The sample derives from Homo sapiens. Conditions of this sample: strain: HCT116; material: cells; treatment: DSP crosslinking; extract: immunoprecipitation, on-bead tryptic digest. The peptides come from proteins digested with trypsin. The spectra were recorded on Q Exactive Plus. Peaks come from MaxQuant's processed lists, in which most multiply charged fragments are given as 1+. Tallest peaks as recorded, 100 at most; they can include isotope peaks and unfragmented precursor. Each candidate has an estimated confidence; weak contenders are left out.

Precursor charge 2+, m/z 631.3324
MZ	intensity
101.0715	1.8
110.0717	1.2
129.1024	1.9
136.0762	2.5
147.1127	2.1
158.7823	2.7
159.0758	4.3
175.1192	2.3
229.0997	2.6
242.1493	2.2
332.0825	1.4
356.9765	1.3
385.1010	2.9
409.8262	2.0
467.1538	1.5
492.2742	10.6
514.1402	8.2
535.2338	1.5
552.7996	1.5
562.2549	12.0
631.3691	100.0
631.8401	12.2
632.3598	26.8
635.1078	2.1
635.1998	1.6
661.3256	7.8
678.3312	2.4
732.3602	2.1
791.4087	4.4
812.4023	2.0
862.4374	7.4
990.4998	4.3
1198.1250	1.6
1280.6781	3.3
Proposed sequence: SALQALEMDRK (confidence 0.99)
PTMs: none | Error: +0.5 ppm | Explained intensity: 12% | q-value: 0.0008 | Observed mass: 1260.650 Da | Stretches of unproven order: S1-A2, E7-R10
What each peak is: 101.0715: imm(Q); 129.1024: y1-18; 147.1127: y1; 159.0758: b2; 678.3312: y5; 791.4087: y6; 862.4374: y7; 990.4998: y8